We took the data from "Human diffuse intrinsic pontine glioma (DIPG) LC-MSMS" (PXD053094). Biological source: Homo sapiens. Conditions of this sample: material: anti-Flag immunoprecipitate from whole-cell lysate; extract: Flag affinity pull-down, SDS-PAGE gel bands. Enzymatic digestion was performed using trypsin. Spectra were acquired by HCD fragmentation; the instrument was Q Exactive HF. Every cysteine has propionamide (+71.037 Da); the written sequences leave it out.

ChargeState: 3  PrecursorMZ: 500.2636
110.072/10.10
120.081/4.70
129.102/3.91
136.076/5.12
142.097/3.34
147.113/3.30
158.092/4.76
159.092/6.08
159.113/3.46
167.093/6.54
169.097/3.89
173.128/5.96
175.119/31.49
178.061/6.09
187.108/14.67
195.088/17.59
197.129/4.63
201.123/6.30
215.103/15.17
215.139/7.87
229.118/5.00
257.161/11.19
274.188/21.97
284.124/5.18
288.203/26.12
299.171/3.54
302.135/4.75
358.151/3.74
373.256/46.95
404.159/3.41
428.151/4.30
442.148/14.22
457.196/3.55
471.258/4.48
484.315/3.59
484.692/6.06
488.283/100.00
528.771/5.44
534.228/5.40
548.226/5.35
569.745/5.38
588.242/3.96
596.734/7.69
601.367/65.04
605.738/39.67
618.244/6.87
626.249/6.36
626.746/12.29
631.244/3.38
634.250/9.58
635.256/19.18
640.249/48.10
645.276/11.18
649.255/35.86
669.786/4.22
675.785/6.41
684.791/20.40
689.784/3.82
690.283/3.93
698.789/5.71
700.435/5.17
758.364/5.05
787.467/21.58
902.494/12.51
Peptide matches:
  ELSLANLIHDMSR: 0.90
Modifications: none; Calculated monoisotopic mass: 1497.7610 Da; Intensity explained: 9%; Backbone bonds with an ion: 4 of 12; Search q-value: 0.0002; Source protein: Isoform 2 of HBS1-like protein (HBS1L, Q9Y450-2); Location: 221-233; Stretches of unproven order: E1-L4, A5-L7, H9-S12
Interpreted peaks:
ion	m/z
y1	175.12
y5	645.28
y6	758.36
y9++	528.77
y1-NH3	158.09
a2	215.14
imm H	110.07